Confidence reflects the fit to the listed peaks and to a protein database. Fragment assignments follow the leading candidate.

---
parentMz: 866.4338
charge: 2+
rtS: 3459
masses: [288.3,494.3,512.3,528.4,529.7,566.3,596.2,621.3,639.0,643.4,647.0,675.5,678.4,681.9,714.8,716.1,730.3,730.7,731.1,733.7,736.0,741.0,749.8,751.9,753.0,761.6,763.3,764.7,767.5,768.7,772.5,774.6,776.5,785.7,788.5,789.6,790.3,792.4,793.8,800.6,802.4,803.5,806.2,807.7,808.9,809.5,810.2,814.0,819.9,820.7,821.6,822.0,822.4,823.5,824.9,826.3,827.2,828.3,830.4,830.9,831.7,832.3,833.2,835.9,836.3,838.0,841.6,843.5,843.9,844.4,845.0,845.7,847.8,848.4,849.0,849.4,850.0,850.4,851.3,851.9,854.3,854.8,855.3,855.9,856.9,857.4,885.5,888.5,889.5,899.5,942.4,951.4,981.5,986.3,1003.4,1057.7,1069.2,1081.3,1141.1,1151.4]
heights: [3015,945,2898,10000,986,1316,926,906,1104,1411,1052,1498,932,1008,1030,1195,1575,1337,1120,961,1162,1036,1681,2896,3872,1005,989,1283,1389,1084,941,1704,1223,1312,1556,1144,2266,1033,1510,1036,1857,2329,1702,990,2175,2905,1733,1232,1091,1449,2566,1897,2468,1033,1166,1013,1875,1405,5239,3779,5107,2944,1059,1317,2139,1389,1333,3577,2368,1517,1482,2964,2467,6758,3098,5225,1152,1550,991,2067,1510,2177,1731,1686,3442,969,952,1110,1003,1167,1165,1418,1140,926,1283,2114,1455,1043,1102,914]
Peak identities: {"y4": 528.4, "y5 +D": 643.4, "y7 +LS": 843.5, "y9 +DV": 1057.7, "b5": 512.3, "b6 +Y": 675.5, "b7 +D": 790.3, "b5-H2O": 494.3, "p-H2O(2+)": 857.4}
Leading candidate: [Gln->pyro-Glu]-QISEAYDVLSDPQKR
Confidence in the match: 90%
Other possibilities: none
Mods: cyclisation to pyroglutamate on the N-terminus; Chemical formula: C75H118N20O27; Calculated mass: 1730.8475 Da; Share of listed intensity explained: 14%; Backbone bonds with an ion: 6 of 14; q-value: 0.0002; Measured neutral mass: 1730.853 Da; Order not fixed by the main ion series: Q1-A5, L9-S10, P12-R15

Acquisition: Species sampled: Arabidopsis thaliana. Sample details: strain: Col-0; material: seedlings; time: 12 days growth; extract: Strep-Tactin affinity purification of TST-AGO1 complexes. Cleaved with trypsin. Acquired on Orbitrap Fusion with CID. The fragment scans are low resolution (about ±0.5 m/z).